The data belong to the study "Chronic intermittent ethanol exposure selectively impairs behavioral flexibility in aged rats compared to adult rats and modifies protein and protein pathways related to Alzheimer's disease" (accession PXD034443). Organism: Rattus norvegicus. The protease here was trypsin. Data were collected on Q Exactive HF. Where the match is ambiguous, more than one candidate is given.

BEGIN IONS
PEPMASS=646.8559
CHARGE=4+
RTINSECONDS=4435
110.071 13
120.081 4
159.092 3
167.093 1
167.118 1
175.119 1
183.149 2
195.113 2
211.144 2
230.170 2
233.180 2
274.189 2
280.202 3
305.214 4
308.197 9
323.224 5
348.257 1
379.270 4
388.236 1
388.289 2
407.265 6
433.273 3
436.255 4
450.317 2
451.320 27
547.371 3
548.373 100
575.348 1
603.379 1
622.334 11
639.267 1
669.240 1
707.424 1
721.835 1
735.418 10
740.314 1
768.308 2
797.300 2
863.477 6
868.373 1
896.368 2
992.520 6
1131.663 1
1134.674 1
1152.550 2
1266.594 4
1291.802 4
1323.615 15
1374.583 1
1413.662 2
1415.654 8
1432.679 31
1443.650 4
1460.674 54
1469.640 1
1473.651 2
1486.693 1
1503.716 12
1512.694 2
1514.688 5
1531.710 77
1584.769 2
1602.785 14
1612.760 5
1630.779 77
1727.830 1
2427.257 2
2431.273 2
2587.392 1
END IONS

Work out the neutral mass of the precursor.
(m/z − 1.00728) × 4 = 2583.394 Da.

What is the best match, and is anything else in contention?
(tmtpro)-MWIQEC(cam)NGHAVPPLVPK(tmtpro) (0.99)

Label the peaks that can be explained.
[(451.320, "y1 +K(tmtpro)"), (548.373, "y2 +P"), (436.255, "b1 +(tmtpro)-M"), (622.334, "b2 +W"), (735.418, "b3 +I"), (863.477, "b4 +Q"), (992.520, "b5 +E"), (1152.550, "b6 +C(cam)"), (1266.594, "b7 +N"), (1323.615, "b8 +G"), (1460.674, "b9 +H"), (1531.710, "b10 +A"), (1630.779, "b11 +V"), (1727.830, "b12 +P"), (1443.650, "b9-NH3"), (721.835, "b9-H2O++"), (1514.688, "b10-NH3"), (1612.760, "b11-H2O"), (707.424, "a3"), (1432.679, "a9"), (1503.716, "a10"), (1602.785, "a11"), (167.118, "int PP-CO"), (183.149, "int PL-CO"), (195.113, "int PP"), (211.144, "int PL"), (308.197, "int PPL"), (407.265, "int VPPL"), (110.071, "Imm-H"), (159.092, "Imm-W"), (305.214, "whole tag")]

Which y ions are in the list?
y1 and y2.

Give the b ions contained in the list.
b1, b2, b3, b4, b5, b6, b7, b8, b9, b10, b11 and b12.

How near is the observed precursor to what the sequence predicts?
The calculated m/z comes out at 646.8561, for an error of -0.2 ppm.

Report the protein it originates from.
small monomeric GTPase (Rab33a, D3ZCU8), residues 130 to 146.